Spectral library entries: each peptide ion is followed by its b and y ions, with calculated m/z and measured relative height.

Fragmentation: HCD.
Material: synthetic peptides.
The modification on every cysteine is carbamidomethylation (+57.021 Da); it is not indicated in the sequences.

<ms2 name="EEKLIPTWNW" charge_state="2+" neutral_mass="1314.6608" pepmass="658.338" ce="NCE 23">
<mz>205.097 259.092 319.140 387.187 500.271 505.219 556.293 606.267 613.356 703.320 710.408 811.456 816.404 929.488 997.535 1057.583 1111.578</mz>
<y>13 1 15 2 8 5 3 2 65 100 2 4 4 1 10 2 11</y>
<label>"y1" "b2" "y2" "b3" "b4" "y3" "b9²⁺" "y4" "b5" "y5" "b6" "b7" "y6" "y7" "b8" "y8" "b9"</label>
</ms2>

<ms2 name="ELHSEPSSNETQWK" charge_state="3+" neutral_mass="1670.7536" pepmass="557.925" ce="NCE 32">
<mz>147.113 243.134 281.653 298.637 333.192 347.164 380.193 390.680 403.196 434.196 446.712 461.251 467.225 491.217 538.754 555.739 562.298 596.267 691.341 693.320 780.352 805.384 867.384 892.416 979.448 981.427 1110.470</mz>
<y>28 13 2 2 73 21 33 14 3 3 2 22 19 3 9 5 97 100 60 6 21 56 11 44 10 10 3</y>
<label>"y1" "b2" "y4²⁺" "b5²⁺" "y2" "b6²⁺" "b3" "b7²⁺" "y6²⁺" "b8²⁺" "y7²⁺" "y3" "b4" "b9²⁺" "y9²⁺" "b10²⁺" "y4" "b5" "y5" "b6" "b7" "y6" "b8" "y7" "y8" "b9" "b10"</label>
</ms2>

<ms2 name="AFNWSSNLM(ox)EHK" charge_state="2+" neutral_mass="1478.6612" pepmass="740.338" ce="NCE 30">
<mz>147.113 219.113 333.156 631.285 787.377 874.409 961.441 1067.462 1147.520</mz>
<y>17 49 50 13 13 23 100 62 17</y>
<label>"y1" "b2" "b3" "y10²⁺" "y6" "y7" "y8" "b9" "y9"</label>
</ms2>

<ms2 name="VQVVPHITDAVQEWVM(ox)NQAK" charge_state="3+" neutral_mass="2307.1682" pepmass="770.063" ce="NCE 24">
<mz>147.113 218.150 228.134 327.203 346.208 353.681 446.721 460.251 511.242 530.793 575.271 607.287 644.356 706.355 708.878 801.917 892.435 893.433 941.959 981.991 991.494 1021.477 1046.020 1060.579 1149.536 1159.647 1287.706 1416.748 1434.668</mz>
<y>17 13 23 12 3 7 28 16 6 19 20 56 10 65 23 8 83 21 14 10 23 51 100 13 27 28 7 14 8</y>
<label>"y1" "y2" "b2" "b3" "y3" "y6²⁺" "y7²⁺" "y4" "y8²⁺" "b10²⁺" "y9²⁺" "y5" "b12²⁺" "y6" "b13²⁺" "b14²⁺" "y7" "y15²⁺" "y16²⁺" "b17²⁺" "y17²⁺" "y8" "b18²⁺" "b10" "y9" "b11" "b12" "b13" "y12"</label>
</ms2>